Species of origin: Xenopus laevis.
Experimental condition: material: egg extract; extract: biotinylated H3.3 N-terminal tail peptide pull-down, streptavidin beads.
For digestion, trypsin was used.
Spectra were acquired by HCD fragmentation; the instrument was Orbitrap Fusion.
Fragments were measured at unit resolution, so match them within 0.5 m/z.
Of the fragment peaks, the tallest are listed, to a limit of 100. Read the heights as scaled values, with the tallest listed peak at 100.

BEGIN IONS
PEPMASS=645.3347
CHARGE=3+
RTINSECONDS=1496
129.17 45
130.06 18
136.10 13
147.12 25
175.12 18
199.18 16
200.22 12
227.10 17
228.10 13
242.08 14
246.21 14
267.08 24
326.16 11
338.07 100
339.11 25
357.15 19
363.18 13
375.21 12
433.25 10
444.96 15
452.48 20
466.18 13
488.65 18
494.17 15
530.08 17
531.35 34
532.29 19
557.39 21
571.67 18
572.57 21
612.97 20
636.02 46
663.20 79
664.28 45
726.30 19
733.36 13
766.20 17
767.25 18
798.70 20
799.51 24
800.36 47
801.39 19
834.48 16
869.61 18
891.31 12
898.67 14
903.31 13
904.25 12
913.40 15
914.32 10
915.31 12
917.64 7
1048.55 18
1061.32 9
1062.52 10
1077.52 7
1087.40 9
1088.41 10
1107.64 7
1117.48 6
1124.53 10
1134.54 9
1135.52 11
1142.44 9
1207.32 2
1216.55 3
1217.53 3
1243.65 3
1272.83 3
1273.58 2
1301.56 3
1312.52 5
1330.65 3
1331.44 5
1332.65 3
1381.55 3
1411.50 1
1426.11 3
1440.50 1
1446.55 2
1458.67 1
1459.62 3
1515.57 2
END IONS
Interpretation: HENLKENGVLHPIDYR
Match confidence: confident, 99%
Modified residues: none; Formula: C85H132N26O26; Share of listed intensity explained: 41%; Bond coverage: 10 of 15
Assigned peaks: {"Imm-Y": 136.10, "y1": 175.12, "y3++": 227.10, "b2": 267.08, "y2": 338.07, "b3-H2O": 363.18, "b7++": 433.25, "a4": 466.18, "b4": 494.17, "b11++": 636.02, "y5": 663.20, "y5 isotope": 664.28, "b6-H2O": 733.36, "y6": 800.36, "y6 isotope": 801.39, "y14++": 834.48, "y7": 913.40, "y7 isotope": 914.32, "b10-NH3": 1117.48, "b10": 1134.54, "a11": 1243.65, "y11": 1312.52}